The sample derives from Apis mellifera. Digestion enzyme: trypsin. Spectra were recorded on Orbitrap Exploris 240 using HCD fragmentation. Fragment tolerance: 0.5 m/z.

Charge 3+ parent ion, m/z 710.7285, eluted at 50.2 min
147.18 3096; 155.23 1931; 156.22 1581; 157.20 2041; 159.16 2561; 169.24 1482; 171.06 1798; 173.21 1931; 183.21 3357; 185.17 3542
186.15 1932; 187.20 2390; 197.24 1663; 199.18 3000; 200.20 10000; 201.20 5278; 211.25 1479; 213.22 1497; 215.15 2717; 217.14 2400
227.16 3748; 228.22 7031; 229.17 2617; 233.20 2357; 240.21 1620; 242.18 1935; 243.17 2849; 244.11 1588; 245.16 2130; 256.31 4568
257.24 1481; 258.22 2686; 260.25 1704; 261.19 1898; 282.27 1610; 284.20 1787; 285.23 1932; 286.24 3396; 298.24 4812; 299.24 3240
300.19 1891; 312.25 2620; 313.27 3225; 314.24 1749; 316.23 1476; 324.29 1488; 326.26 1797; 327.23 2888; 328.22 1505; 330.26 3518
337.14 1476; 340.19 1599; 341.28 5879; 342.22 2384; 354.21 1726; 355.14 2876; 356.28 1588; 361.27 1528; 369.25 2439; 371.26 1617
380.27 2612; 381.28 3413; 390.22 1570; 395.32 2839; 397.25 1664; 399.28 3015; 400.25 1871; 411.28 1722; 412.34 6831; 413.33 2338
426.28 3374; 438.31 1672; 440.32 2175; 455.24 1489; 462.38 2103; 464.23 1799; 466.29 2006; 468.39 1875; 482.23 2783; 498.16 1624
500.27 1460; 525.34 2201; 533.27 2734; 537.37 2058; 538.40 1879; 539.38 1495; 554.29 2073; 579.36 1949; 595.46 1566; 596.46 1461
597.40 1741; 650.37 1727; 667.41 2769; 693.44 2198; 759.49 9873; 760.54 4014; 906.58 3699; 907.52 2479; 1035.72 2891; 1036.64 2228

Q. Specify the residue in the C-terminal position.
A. That is lysine (K).

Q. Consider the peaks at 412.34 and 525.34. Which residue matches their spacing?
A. The step is 113.00; leucine or isoleucine (L/I) has residue mass 113.08 and matches it.

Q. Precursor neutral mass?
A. 2129.164 Da, i.e. (m/z − 1.00728) × 3.

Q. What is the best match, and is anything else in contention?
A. NLLAIAAVTDIEFPEATTIK (prob. 99%)

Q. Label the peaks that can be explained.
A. 147.18: y1, 200.20: a2, 228.22: b2, 260.25: y2, 313.27: a3, 324.29: b3-NH3, 341.28: b3, 361.27: y3, 395.32: b4-NH3, 412.34: b4, 413.33: b4 isotope, 462.38: y4, 525.34: b5, 667.41: b7, 759.49: y7, 760.54: y7 isotope, 906.58: y8, 907.52: y8 isotope, 1035.72: y9, 1036.64: y9 isotope

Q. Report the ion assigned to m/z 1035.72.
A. Ion: y9. m/z: 1035.72. Corresponds to the last 9 residues (EFPEATTIK), charge 1+.

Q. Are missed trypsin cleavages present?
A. Missed cleavages: none.

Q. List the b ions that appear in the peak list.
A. b2, b3, b4, b5 and b7.

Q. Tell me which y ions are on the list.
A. y1, y2, y3, y4, y7, y8 and y9.